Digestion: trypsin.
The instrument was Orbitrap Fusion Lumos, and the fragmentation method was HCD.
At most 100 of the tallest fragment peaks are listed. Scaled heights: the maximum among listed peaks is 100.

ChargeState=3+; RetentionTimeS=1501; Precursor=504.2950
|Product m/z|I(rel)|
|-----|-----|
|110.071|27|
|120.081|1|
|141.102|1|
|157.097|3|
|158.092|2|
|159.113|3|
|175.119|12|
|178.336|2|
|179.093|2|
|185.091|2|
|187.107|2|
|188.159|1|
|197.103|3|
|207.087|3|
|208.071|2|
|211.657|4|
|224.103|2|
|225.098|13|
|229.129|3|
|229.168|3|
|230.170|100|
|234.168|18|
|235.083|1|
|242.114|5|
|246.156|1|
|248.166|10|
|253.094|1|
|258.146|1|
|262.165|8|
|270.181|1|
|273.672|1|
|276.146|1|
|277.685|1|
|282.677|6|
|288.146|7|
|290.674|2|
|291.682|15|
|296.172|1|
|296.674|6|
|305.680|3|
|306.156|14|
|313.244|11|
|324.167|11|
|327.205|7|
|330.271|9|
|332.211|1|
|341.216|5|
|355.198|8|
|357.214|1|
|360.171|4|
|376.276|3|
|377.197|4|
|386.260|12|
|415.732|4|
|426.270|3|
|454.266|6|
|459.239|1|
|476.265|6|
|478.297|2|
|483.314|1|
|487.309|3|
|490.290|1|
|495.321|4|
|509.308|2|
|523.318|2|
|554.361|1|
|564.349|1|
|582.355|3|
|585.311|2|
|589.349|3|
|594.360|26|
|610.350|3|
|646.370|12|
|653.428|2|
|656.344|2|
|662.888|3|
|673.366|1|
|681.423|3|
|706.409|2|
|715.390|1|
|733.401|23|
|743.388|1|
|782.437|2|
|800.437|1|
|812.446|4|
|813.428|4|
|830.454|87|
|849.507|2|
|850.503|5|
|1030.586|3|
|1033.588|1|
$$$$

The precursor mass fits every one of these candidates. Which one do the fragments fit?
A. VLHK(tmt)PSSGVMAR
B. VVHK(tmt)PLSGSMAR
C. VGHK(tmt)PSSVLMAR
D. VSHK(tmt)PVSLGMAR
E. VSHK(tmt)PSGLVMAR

Option: E; peptide: VSHK(tmt)PSGLVMAR. Totals of matched b and y ions: 5 for A, 4 for B, 7 for C, 13 for D and 16 for E.

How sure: very high, 99%
Assigned peaks: 110.07 is immonium H; 157.10 is internal PS-28; 158.09 is y1-17; 159.11 is a2; 175.12 is y1; 185.09 is internal PS; 187.11 is b2; 197.10 is internal SH-28; 207.09 is internal SH-18; 224.10 is internal PSG-18; 225.10 is internal SH; 229.13 is y2-17; 230.17 is intact tag; 242.11 is internal PSG; 246.16 is y2; 258.15 is internal SGL; 270.18 is internal GLV; 296.17 is a3; 306.16 is b3-18; 324.17 is b3; 332.21 is b4-18^2; 341.22 is b4^2; 355.20 is internal PSGL; 357.21 is internal SGLV; 360.17 is y3-17; 377.20 is y3; 415.73 is y8^2; 454.27 is internal PSGLV; 459.24 is y4-17; 476.27 is y4; 495.32 is internal HK(tmt); 509.31 is b8-18^2; 564.35 is internal SHK(tmt)-18; 582.36 is internal SHK(tmt); 585.31 is internal PSGLVM; 589.35 is y5; 594.36 is y9^2; 646.37 is y6; 653.43 is a4; 662.89 is y10^2; 681.42 is b4; 706.41 is y11^2; 715.39 is y7-18; 733.40 is y7; 812.45 is y8-18; 813.43 is y8-17; 830.45 is y8